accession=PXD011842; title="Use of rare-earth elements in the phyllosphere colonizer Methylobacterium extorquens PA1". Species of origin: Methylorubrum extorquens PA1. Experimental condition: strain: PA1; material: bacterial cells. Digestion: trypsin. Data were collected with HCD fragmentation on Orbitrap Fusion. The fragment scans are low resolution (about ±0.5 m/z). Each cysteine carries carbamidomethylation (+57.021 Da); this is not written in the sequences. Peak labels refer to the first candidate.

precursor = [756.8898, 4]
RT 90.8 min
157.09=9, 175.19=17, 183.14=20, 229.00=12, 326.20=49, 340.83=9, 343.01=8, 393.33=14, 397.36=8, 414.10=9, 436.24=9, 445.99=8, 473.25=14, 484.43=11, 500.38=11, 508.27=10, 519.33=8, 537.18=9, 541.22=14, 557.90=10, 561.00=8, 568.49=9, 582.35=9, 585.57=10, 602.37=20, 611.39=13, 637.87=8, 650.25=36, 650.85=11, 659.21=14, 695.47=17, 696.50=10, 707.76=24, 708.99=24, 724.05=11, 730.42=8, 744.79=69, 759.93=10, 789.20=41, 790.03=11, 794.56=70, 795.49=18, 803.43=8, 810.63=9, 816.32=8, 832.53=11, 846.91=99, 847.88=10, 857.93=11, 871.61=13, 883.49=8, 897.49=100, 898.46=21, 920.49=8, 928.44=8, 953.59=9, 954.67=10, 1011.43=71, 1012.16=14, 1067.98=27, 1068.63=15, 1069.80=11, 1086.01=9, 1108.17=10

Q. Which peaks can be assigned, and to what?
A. 157.09 y1-H2O | 175.19 y1 | 500.38 y9 2+ | 557.90 y10 2+ | 582.35 b7 | 602.37 y5 | 650.25 y12 2+ | 695.47 b8 | 696.50 b8 isotope | 730.42 y7 | 744.79 y20 3+ | 789.20 y14 2+ | 794.56 b9 | 795.49 b9 isotope | 846.91 y15 2+ | 953.59 y17 2+ | 1011.43 y18 2+ | 1067.98 y19 2+

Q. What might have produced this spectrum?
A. SAGGHATLVPLDLTDYDAIDRLGAALNER 0.98